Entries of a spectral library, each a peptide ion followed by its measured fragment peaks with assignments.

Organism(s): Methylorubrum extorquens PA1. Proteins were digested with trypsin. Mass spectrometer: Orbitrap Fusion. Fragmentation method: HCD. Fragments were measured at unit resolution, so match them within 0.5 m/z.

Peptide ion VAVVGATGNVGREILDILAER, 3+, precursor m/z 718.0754
-----
1) 120.16	310
2) 129.07	382
3) 143.16	548 = a2
4) 157.14	348 = y1-H2O
5) 171.10	3081 = b2
6) 172.06	280
7) 175.17	317 = y1
8) 214.05	438
9) 225.12	1231
10) 256.08	441
11) 270.11	2167 = b3
12) 299.16	418
13) 327.17	315
14) 341.25	559
15) 342.19	320
16) 353.09	292
17) 357.89	273
18) 369.17	531 = b4
19) 370.26	400
20) 398.21	714
21) 414.79	351
22) 452.02	593
23) 482.38	327
24) 488.27	514 = y4
25) 499.35	418
26) 519.98	260
27) 527.51	270
28) 547.18	379
29) 548.98	392
30) 561.57	258
31) 601.34	839 = y5
32) 602.44	409 = y5+i
33) 605.31	296
34) 606.30	443
35) 614.73	289
36) 619.15	279
37) 625.97	321
38) 627.34	474
39) 643.02	575 = y11^2
40) 643.75	254
41) 662.21	294
42) 692.32	270 = y12^2
43) 701.50	336
44) 713.37	413
45) 750.12	657
46) 778.21	1765 = y14^2
47) 803.55	547
48) 828.75	2795 = y15^2
49) 829.61	577
50) 830.56	831
51) 864.25	1404 = y16^2
52) 865.05	631
53) 881.43	287
54) 884.02	381
55) 892.93	9999 = y17^2
56) 893.74	1706
57) 927.66	283
58) 942.36	5644 = y8 or y18^2
59) 943.09	1101
60) 943.79	432
61) 991.96	1213 = y19^2
62) 993.80	287
63) 1027.69	1035
64) 1184.68	346
-----
How sure: 99%

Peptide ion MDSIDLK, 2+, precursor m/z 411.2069
-----
1) 120.15	9999
2) 129.17	7133 = y1-H2O
3) 130.13	2597
4) 147.19	4504 = y1
5) 157.04	1905
6) 159.14	1164
7) 173.95	2335
8) 175.06	4455
9) 184.30	978
10) 185.20	1535
11) 187.15	1089
12) 194.87	1235
13) 199.17	1019
14) 201.16	3801
15) 203.07	1159
16) 207.10	1938
17) 219.04	3286 = a2
18) 226.37	2035
19) 227.37	1028
20) 229.06	1935 = b2-H2O
21) 232.37	1014
22) 233.13	4440
23) 235.13	2695
24) 236.10	1247
25) 239.08	1073
26) 240.17	2250
27) 244.13	2785
28) 246.17	1055
29) 247.05	2820 = b2
30) 254.67	1019
31) 256.12	988
32) 260.19	7406 = y2
33) 261.06	1725
34) 316.15	4777 = b3-H2O
35) 337.04	2978
36) 345.09	1249
37) 346.26	1064
38) 347.02	1826
39) 375.20	2751 = y3
40) 376.28	2058
41) 401.15	958
42) 406.27	1199
43) 413.30	970
44) 431.08	2341
45) 457.16	1063
46) 479.77	1522
47) 487.19	1760
48) 488.26	1525 = y4
49) 501.37	1097
50) 543.43	959
51) 550.58	989
52) 553.38	1439
53) 559.14	1117
54) 560.29	3476
55) 561.33	1236
56) 569.33	1064
57) 570.33	1063
58) 575.32	4614 = y5
59) 576.25	2232 = y5+i
60) 585.33	952
61) 586.59	1710
62) 672.54	1422
63) 690.34	3098 = y6
64) 691.49	1089 = y6+i
-----
How sure: 99%

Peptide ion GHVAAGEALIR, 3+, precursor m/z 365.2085
-----
1) 110.32	677
2) 129.26	1908
3) 130.15	1463
4) 136.14	2539
5) 141.19	737
6) 147.10	1306
7) 156.05	667
8) 157.10	1822 = y1-H2O
9) 158.16	1074
10) 166.05	1542
11) 167.11	1810 = a2
12) 169.11	643
13) 175.13	6923 = y1
14) 176.18	914
15) 183.08	637 = b4^2
16) 185.12	9999
17) 186.21	1214
18) 187.19	1246
19) 195.05	4826 = b2
20) 196.15	674
21) 199.24	630
22) 203.10	758
23) 212.06	798
24) 213.11	1570
25) 221.00	1300
26) 226.10	2014
27) 227.14	777
28) 233.15	915
29) 244.12	9291
30) 245.14	1189
31) 248.97	873
32) 251.20	757
33) 271.15	1416 = y2-NH3
34) 280.11	743
35) 288.13	5883 = y2
36) 289.10	1072
37) 294.15	2602 = b3
38) 308.17	2505
39) 315.15	2763
40) 337.14	765
41) 347.27	1958 = b8^2 or b4-H2O
42) 350.27	901
43) 355.74	2024
44) 359.24	3601 = prec-H2O^3
45) 394.20	626
46) 401.30	5312 = y3
47) 402.33	1257 = y3+i
48) 408.25	795
49) 423.75	2563
50) 436.19	997 = b5
51) 446.25	931
52) 465.21	810
53) 466.27	669
54) 472.28	5917 = y4
55) 473.31	1525 = y4+i
56) 478.33	2291
57) 493.28	1745 = b6
58) 494.31	613 = b6+i
59) 517.30	5849
60) 518.32	2202
61) 583.49	846
62) 616.48	1770
63) 622.27	1020 = b7
64) 623.30	802
-----
How sure: 99%